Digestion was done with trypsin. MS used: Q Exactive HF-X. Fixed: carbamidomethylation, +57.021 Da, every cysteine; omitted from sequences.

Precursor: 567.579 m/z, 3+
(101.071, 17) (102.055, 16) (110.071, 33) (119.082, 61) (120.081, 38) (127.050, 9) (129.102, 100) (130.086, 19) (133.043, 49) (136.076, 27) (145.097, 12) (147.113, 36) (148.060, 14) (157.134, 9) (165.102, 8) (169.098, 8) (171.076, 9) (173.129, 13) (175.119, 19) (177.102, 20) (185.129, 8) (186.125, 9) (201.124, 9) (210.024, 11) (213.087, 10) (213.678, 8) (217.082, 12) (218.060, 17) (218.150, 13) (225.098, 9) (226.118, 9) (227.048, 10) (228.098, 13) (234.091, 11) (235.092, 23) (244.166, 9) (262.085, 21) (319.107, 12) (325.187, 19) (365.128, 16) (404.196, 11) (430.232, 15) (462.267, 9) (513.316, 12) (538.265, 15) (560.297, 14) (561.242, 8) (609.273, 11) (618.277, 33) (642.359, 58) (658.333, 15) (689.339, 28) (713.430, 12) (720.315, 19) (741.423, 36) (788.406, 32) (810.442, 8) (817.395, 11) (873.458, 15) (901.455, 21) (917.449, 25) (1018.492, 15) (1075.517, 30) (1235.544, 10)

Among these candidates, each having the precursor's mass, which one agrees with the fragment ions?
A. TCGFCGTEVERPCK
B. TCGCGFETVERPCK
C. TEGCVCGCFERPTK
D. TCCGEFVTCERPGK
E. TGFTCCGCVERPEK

Best fit: A
Ion matches (b and y): 14 for A, 9 for B, 1 for C, 3 for D and 2 for E.

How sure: 0.99
Ions assigned: y1-H2O at 129.10, imm C(cam) at 133.04, imm F at 120.08, y1 at 147.11, y10++ at 618.28, y6 at 788.41, y9 at 1075.52, y5 at 689.34, y7 at 917.45, b2 at 262.09, y1-NH3 at 130.09, y12++ at 720.32, internal CGF at 365.13, imm E at 102.06, y9++ at 538.27, y8 at 1018.49, y4 at 560.30, b3 at 319.11, y3 at 404.20, y10-H2O++ at 609.27, a2 at 234.09, y10 at 1235.54